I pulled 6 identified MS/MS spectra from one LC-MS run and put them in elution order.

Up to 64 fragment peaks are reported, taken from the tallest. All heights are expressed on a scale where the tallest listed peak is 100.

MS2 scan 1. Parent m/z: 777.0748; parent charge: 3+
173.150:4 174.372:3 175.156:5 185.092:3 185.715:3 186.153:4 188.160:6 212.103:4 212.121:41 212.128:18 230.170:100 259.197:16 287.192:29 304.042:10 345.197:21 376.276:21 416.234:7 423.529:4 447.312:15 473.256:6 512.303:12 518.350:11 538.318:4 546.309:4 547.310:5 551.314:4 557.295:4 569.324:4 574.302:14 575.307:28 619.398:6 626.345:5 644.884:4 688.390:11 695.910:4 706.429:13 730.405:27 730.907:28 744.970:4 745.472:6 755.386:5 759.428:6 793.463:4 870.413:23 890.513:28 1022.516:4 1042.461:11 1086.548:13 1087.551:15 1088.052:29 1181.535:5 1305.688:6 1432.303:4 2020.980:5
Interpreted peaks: y1 +K[TMT6plex] = 376.276, y2 +A = 447.312, y3 +A = 518.350, y4 +T = 619.398, y5 +S = 706.429, y6 +S = 793.463, y7 +P = 890.513, y12++ = 730.405, b1 +[TMT6plex]-G = 287.192, b3 +PQ = 512.303, b4 +G = 569.324, b5 +G = 626.345, b6 +E = 755.386, b7 +D = 870.413, b9 +GD = 1042.461, b4-H2O = 551.314, b10-NH3 = 1181.535, a1 = 259.197, cleaved tag = 230.170, y12++ isotope = 730.907
Candidates:
- [TMT6plex]-GPQGGEDGDRLQPSSTAAK[TMT6plex]	99%
PTMs: a TMT 6/10/11-plex tag on the N-terminus and a TMT 6/10/11-plex tag on K19 | Neutral mass: 2328.203 Da | Order not shown by the fragments: P2-Q3, G8-D9, R10-Q12

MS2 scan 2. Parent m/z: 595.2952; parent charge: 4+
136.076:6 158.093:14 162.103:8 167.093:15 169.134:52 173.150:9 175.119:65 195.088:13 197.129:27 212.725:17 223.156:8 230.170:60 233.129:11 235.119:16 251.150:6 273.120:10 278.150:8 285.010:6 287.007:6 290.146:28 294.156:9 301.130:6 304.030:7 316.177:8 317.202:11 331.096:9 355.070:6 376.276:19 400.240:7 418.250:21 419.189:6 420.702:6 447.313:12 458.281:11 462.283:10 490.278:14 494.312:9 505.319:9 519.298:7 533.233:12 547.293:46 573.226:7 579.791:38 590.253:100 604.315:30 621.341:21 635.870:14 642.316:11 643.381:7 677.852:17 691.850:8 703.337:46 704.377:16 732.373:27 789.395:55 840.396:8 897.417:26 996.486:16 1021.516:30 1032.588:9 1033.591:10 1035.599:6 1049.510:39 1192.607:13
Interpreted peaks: y1 +R = 175.119, y2 +D = 290.146, y3 +E = 419.189, y4 +N = 533.233, y5 +G = 590.253, y6 +I = 703.337, y7 +H = 840.396, y7++ = 420.702, y8 +G = 897.417, y9 +V = 996.486, y11 +PV = 1192.607, b1 +[TMT6plex]-S = 317.202, b2 +T = 418.250, b3 +E = 547.293, b4 +G = 604.315, b5 +Q = 732.373, b6 +G = 789.395, b8 +PY = 1049.510, b10++ +HP = 642.316, b11++ +V = 691.850, y1-NH3 = 158.093, y2-NH3 = 273.120, y5-NH3 = 573.226, b2-H2O = 400.240, a3 = 519.298, a5 = 704.377, a8 = 1021.516, internal GH-CO = 167.093, internal PV-CO = 169.134, internal GH = 195.088, internal PV = 197.129, internal HI-CO = 223.156, internal HP = 235.119, internal HI = 251.150, internal VGH = 294.156, internal YH = 301.130, internal PVVGH = 490.278, Y immonium = 136.076, cleaved tag = 230.170
Candidates:
- [TMT6plex]-STEGQGPYHPVVGHIGNEDR	99%
PTMs: a TMT 6/10/11-plex tag on the N-terminus | Neutral mass: 2377.152 Da | Order not shown by the fragments: P7-Y8

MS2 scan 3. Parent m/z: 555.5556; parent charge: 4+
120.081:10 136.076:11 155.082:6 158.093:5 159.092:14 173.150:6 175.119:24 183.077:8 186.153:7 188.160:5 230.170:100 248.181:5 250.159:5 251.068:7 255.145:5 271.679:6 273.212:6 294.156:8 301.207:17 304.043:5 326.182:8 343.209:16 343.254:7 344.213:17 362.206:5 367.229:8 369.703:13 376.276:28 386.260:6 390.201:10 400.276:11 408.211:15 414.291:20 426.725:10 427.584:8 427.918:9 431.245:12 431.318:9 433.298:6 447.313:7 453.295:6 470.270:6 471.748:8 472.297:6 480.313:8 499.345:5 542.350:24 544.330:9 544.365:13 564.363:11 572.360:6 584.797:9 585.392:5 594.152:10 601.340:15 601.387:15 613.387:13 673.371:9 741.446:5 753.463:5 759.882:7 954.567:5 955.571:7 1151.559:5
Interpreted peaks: y1 +R = 175.119, y3 +PA = 343.209, y4++ +R = 250.159, y8++ = 471.748, y10++ +PE = 584.797, y10+++ = 390.201, b1 +[TMT6plex]-A = 301.207, b2 +L = 414.291, b3 +Q = 542.350, b4 +A = 613.387, b6 +AG = 741.446, y1-NH3 = 158.093, y3-NH3 = 326.182, y10-NH3 = 1151.559, y14-NH3++ = 759.882, a1 = 273.212, a4 = 585.392, W immonium = 159.092, cleaved tag = 230.170
Candidates:
- [TMT6plex]-ALQAAGPGRPEGAWERPAR	99%
PTMs: a TMT 6/10/11-plex tag on the N-terminus | Neutral mass: 2218.193 Da | Order not shown by the fragments: A5-G6, P7-R9, P10-E11, G12-E15, P17-A18

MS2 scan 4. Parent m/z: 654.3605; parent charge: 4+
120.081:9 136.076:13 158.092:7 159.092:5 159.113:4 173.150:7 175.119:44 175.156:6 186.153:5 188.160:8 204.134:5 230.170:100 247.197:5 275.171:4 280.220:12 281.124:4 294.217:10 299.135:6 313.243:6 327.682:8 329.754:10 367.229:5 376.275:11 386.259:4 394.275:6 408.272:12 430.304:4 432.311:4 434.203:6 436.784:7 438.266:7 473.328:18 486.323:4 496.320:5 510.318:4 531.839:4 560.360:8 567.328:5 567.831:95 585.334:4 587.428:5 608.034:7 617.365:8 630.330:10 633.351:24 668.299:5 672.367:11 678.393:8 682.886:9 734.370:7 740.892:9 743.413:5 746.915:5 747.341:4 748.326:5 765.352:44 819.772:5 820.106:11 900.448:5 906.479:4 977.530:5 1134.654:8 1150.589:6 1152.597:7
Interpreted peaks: y1 +R = 175.119, y5 = 668.299, y6 +P = 765.352, y10++ = 740.892, y13++ +GFD = 900.448, b1 +[TMT6plex]-K[TMT6plex] = 587.428, b1++ = 294.217, b3++ +VE = 408.272, b4++ +G = 436.784, b5++ +F = 510.318, b6 +D = 1134.654, b6++ = 567.831, b7++ +M = 633.351, b8++ +V = 682.886, b9++ +Q = 746.915, b10+++ +K[TMT6plex] = 617.365, y1-NH3 = 158.092, y6-H2O = 747.341, y6-NH3 = 748.326, internal PSN-H2O = 281.124, internal PSN = 299.135, internal QK[TMT6plex] = 486.323, F immonium = 120.081, Y immonium = 136.076, cleaved tag = 230.170
Candidates:
- [TMT6plex]-K[TMT6plex]VEGFDMVQK[TMT6plex]PSNYER	99%
PTMs: a TMT 6/10/11-plex tag on the N-terminus, a TMT 6/10/11-plex tag on K1 and a TMT 6/10/11-plex tag on K10 | Neutral mass: 2613.413 Da | Order not shown by the fragments: V2-E3, S12-E15

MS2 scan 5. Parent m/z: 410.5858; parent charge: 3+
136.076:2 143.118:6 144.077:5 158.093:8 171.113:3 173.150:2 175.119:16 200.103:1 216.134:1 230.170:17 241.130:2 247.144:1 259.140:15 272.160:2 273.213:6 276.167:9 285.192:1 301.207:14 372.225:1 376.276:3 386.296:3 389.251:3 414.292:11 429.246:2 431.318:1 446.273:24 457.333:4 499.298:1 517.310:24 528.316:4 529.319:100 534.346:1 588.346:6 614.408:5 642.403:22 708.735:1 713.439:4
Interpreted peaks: y1 +R = 175.119, y2 +T = 276.167, y3 +I = 389.251, y4 +G = 446.273, y5 +A = 517.310, y6 +A = 588.346, b1 +[TMT6plex]-A = 301.207, b2 +L = 414.292, b3 +D = 529.319, b4 +L = 642.403, b5 +A = 713.439, y1-NH3 = 158.093, y2-NH3 = 259.140, y3-NH3 = 372.225, y4-NH3 = 429.246, y5-H2O = 499.298, a1 = 273.213, a2 = 386.296, a4 = 614.408, internal GI-CO = 143.118, internal GI = 171.113, internal AAG = 200.103, internal GIT = 272.160, cleaved tag = 230.170
Candidates:
- [TMT6plex]-ALDLAAGITR	99%
PTMs: a TMT 6/10/11-plex tag on the N-terminus | Neutral mass: 1228.736 Da | Order not shown by the fragments: none

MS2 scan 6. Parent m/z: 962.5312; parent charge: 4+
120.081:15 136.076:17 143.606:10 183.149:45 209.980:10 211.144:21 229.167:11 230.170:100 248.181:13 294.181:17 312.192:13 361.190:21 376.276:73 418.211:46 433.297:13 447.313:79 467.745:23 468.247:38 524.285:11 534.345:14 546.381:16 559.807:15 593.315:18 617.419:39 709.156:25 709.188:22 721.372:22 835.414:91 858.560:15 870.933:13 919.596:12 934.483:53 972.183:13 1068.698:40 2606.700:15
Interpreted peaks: y1 +K[TMT6plex] = 376.276, y2 +A = 447.313, y3 +V = 546.381, y4 +A = 617.419, y6 +LQ = 858.560, y8 +PI = 1068.698, b3 +[TMT6plex]-EAY = 593.315, b4 +Q = 721.372, b5 +N = 835.414, b6 +V = 934.483, internal IP-CO = 183.149, internal IP = 211.144, internal PLT-H2O = 294.181, internal PLT = 312.192, Y immonium = 136.076, cleaved tag = 230.170
Candidates:
- [TMT6plex]-EAYQNVLAAGC[Carbamidomethyl]IPLTLGGDQTITYPILQAVAK[TMT6plex]	90%
PTMs: a TMT 6/10/11-plex tag on the N-terminus, carbamidomethylation on C11 and a TMT 6/10/11-plex tag on K32 | Neutral mass: 3846.096 Da | Order not shown by the fragments: E1-Y3, L7-Y24, P25-I26, L27-Q28

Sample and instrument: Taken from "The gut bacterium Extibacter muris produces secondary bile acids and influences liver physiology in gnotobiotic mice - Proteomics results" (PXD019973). The sample originates from Mus musculus. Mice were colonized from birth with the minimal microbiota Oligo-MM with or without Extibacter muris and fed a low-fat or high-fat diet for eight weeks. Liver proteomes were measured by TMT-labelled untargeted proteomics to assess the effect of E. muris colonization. Sample details: material: liver. The enzyme used for digestion was trypsin. The mass spectrometer was Q Exactive HF.